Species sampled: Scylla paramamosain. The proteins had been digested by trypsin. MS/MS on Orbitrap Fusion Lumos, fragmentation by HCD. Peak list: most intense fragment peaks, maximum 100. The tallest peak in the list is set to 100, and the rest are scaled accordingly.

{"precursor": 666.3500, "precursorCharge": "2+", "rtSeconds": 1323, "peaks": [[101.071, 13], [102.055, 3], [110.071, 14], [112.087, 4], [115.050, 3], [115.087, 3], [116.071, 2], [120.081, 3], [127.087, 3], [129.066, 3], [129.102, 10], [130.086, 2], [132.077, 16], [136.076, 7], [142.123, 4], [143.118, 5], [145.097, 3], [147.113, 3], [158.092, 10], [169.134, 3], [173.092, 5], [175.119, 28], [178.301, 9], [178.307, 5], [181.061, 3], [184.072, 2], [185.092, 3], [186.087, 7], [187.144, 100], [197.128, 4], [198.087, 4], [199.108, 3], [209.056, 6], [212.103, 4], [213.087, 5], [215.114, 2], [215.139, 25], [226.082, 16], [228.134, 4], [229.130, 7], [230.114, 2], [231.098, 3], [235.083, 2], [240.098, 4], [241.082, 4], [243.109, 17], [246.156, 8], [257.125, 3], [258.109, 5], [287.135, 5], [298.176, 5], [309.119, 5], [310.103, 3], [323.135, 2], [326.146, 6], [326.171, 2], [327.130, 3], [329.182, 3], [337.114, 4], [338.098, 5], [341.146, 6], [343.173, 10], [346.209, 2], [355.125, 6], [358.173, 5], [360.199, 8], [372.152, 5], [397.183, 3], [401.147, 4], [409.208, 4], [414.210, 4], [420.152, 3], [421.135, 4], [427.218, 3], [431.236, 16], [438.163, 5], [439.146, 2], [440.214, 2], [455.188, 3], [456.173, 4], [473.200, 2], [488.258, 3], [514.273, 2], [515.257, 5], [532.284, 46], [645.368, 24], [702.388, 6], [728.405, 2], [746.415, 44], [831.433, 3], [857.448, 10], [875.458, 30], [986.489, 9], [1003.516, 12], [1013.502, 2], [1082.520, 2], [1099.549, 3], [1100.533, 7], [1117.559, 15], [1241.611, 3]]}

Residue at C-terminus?
That is arginine (R).

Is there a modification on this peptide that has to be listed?
Negative.

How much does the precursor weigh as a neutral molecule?
Multiplying (m/z − 1.00728) by 2 gives a neutral mass of 1330.685 Da.

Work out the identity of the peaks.
101.071 imm Q, 102.055 imm E, 112.087 imm R-NH3, 145.097 int(TA-CO), 158.092 y1-NH3, 173.092 int(TA), 175.119 y1, 186.087 int(AN), 187.144 a2, 197.128 b2-H2O, 213.087 int(ET-H2O), 215.114 int(NQ-CO), 215.139 b2, 228.134 int(LN), 229.130 y2-NH3, 230.114 int(QE-CO), 231.098 int(ET), 240.098 int(QE-H2O), 243.109 int(NQ), 246.156 y2, 257.125 int(ANA), 258.109 int(QE), 287.135 int(TAN), 329.182 b3, 343.173 y3-NH3, 358.173 int(TANA), 360.199 y3, 372.152 int(NQE), 414.210 y4-NH3, 431.236 y4, 440.214 b4-NH3, 473.200 int(NQET), 514.273 y5-H2O, 515.257 y5-NH3, 532.284 y5, 645.368 y6, 728.405 y7-H2O, 746.415 y7, 857.448 y8-H2O, 875.458 y8, 986.489 y9-NH3, 1003.516 y9, 1099.549 y10-H2O, 1100.533 y10-NH3, 1117.559 y10

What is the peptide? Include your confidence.
- TLNQETITANAR: high, 99%

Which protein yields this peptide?
Glucosamine-6-phosphate isomerase (O3P69_013389, A0AAW0TZY7), residues 225 to 236.

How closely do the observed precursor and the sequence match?
The error is +1.0 ppm, given a calculated m/z of 666.3493.

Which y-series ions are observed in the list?
y1, y2, y3, y4, y5, y6, y7, y8, y9 and y10.